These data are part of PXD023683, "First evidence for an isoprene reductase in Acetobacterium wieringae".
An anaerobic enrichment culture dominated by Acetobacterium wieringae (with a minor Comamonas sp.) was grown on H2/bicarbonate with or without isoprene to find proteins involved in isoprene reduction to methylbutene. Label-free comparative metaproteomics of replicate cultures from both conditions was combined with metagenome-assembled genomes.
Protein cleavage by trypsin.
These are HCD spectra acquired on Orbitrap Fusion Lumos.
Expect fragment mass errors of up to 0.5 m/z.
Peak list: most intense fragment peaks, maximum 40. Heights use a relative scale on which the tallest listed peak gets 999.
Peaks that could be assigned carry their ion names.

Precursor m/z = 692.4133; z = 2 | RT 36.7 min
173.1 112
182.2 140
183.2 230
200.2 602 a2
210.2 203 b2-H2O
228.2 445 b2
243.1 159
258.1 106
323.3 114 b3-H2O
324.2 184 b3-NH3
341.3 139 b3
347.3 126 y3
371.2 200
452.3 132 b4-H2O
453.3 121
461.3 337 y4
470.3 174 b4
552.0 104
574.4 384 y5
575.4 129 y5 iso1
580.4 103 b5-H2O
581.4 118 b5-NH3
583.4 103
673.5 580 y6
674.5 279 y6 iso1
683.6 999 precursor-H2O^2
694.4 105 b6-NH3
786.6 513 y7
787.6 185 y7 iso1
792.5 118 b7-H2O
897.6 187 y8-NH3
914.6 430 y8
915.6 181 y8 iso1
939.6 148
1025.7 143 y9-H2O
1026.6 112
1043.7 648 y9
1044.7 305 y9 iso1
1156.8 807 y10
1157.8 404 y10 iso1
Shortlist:
1) QVIEQIVINTVK | confident, 99%
PTMs: none | Calculated mass: 1382.8133 Da | Precursor error: -0.9 ppm | Matched intensity: 86% | Bonds covered: 8 of 11 | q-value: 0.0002 | Neutral mass: 1382.812 Da | Residues the ladder does not order: Q1-V2, T10-K12